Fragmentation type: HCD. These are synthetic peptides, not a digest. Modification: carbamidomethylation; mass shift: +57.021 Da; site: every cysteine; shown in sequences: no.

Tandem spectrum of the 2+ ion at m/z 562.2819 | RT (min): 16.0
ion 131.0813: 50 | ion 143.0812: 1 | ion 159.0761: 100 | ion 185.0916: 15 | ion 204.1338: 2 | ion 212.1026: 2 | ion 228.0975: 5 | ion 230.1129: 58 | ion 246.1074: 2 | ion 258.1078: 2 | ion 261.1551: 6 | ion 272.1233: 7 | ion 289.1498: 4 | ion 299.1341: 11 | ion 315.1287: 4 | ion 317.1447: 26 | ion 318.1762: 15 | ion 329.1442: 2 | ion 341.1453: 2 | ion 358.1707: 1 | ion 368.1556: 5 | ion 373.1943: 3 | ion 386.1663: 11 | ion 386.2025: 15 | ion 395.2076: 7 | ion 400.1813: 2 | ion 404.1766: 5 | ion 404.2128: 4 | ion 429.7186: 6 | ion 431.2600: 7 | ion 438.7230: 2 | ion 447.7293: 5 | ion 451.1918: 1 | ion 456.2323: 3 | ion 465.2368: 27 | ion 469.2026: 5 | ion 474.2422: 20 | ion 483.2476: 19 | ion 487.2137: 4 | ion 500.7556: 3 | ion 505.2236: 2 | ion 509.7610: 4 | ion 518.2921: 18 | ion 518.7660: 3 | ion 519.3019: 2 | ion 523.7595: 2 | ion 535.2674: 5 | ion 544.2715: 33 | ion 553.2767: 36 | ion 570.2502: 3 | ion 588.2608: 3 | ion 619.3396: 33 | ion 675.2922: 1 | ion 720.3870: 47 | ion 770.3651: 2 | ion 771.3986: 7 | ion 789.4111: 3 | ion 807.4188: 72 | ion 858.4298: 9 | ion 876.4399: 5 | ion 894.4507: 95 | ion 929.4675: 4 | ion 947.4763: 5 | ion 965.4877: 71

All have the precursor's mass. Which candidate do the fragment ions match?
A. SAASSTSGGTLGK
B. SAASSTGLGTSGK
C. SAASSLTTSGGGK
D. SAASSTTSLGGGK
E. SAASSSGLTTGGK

Option D: SAASSTTSLGGGK.

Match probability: 0.99
Fragment matches: 131.0813 a2; 143.0812 internal AA; 159.0761 b2; 204.1338 y2; 212.1026 b3-H2O; 228.0975 internal ASS-H2O; 230.1129 b3; 246.1074 internal ASS; 261.1551 y3; 289.1498 a4; 299.1341 b4-H2O; 317.1447 b4; 318.1762 y4; 386.1663 b5-H2O; 395.2076 y9-H2O++; 404.1766 b5; 404.2128 y9++; 431.2600 y5; 438.7230 y10-H2O++; 447.7293 y10++; 474.2422 y11-H2O++; 483.2476 y11++; 487.2137 b6-H2O; 505.2236 b6; 509.7610 y12-H2O++; 518.2921 y6; 518.7660 y12++; 553.2767 prec-H2O++; 588.2608 b7-H2O; 619.3396 y7; 675.2922 b8-H2O; 720.3870 y8; 789.4111 y9-H2O; 807.4188 y9; 876.4399 y10-H2O; 894.4507 y10; 947.4763 y11-H2O; 965.4877 y11